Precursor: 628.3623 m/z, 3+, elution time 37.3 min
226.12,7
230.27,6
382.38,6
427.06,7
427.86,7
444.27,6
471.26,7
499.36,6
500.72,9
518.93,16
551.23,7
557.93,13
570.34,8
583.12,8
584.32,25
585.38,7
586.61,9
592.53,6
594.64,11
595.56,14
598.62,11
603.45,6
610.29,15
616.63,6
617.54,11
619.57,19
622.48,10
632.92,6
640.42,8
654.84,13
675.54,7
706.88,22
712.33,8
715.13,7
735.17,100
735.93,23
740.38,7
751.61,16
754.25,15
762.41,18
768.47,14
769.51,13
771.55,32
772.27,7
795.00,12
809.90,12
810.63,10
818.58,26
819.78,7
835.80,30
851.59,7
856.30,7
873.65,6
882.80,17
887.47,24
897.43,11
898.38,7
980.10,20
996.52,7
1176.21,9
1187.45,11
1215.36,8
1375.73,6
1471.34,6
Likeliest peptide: VNKEIQNAVNGVKQIKT - 0.99
Modified residues: none
Error: +0.8 ppm
Backbone bonds with an ion: 10 of 16
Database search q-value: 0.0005
Precursor neutral mass: 1882.065 Da
Peptide ends: one end was not made by the enzyme
Stretches of unproven order: I5-Q6, N7-A8, N10-V12, K13-I15
Peak annotations: 771.55: y14 2+; 835.80: y15 2+; 818.58: b15 2+; 584.32: b5 or b11 2+; 887.47: y8; 706.88: y13 2+; 762.41: b14 2+ or y14-H2O 2+; 882.80: b16 2+; 595.56: y16 3+; 809.90: b15-NH3 2+ or b15-H2O 2+; 617.54: y5; 897.43: b8; 622.48: precursor-H2O 3+; 586.61: y11 2+; 712.33: b6; 996.52: b9; 898.38: b8 13C; 444.27: y8 2+; 873.65: b16-H2O 2+; 230.27: y2-H2O

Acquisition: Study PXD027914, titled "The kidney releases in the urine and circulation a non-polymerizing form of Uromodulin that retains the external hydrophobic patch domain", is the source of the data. Sample origin: Homo sapiens. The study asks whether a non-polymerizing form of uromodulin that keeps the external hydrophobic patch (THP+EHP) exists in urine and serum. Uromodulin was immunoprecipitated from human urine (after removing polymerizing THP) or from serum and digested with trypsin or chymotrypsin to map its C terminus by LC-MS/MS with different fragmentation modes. Sample details: method: Orbitrap Fusion Lumos, chymotrypsin digest, CID. Protein cleavage by chymotrypsin. Fragmentation: CID. Fragment m/z values are accurate only to about 0.5.